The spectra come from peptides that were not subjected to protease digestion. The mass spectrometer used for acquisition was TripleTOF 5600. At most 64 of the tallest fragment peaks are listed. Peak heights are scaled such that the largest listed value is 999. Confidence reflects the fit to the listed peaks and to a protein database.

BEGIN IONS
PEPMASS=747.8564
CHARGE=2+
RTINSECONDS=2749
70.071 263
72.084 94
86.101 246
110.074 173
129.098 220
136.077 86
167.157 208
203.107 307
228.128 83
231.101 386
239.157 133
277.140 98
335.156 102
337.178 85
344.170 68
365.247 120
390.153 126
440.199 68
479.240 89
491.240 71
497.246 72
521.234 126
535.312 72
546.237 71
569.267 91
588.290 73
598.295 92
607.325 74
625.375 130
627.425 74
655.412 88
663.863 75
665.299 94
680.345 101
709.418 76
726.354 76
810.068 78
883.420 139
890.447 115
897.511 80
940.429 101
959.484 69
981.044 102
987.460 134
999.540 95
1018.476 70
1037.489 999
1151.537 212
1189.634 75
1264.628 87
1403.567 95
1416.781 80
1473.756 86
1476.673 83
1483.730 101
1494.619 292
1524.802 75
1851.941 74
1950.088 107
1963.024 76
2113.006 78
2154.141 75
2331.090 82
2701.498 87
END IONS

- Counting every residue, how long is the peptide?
  Number of residues: 12.

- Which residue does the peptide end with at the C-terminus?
  The residue is phenylalanine (F).

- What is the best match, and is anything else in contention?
  TEINPGNYRHFF
Reliability: confident, 99%
Runners-up: nothing close

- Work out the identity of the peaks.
  1037.489 is y8, 231.101 is b2, 1151.537 is y9, 110.074 is Imm-H, 883.420 is y6, 940.429 is y7, 1264.628 is y10, 136.077 is Imm-Y, 726.354 is b7, 588.290 is internal PGNYR